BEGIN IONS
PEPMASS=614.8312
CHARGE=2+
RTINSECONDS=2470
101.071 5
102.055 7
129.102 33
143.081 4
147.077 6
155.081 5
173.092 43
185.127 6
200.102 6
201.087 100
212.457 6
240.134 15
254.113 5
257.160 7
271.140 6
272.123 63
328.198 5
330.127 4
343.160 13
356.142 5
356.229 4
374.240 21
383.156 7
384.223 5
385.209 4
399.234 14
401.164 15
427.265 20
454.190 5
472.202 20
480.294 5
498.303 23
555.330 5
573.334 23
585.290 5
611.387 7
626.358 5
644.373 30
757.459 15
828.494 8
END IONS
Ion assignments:
y2 +GA: 147.08
y4 +KV: 374.24
y6 +AQ: 573.33
y7 +A: 644.37
y8 +I: 757.46
y9 +A: 828.49
b2 +AE: 201.09
b3 +A: 272.12
b4 +E: 401.16
b5 +A: 472.20
b6 +I: 585.29
y4-H2O: 356.23
b3-H2O: 254.11
b4-H2O: 383.16
b5-H2O: 454.19
a2: 173.09
internal AA: 143.08
internal AI: 185.13
internal AQ: 200.10
internal QK: 257.16
internal AAQ: 271.14
internal AQK: 328.20
internal EAE: 330.13
internal IAAQ: 384.22
internal AEAI: 385.21
internal AAQK: 399.23
internal AQKV: 427.27
Q immonium: 101.07
E immonium: 102.06
Possible identities: {"AEAEAIAAQKVGA": "high, 99%"}
Modified residues: none
Monoisotopic mass: 1227.6459 Da
Neutral mass: 1227.648 Da

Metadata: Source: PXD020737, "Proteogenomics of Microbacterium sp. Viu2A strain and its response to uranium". Source organism: Microbacterium sp. Conditions of this sample: strain: Viu2A. Cleaved with trypsin. Which instrument? Q Exactive HF.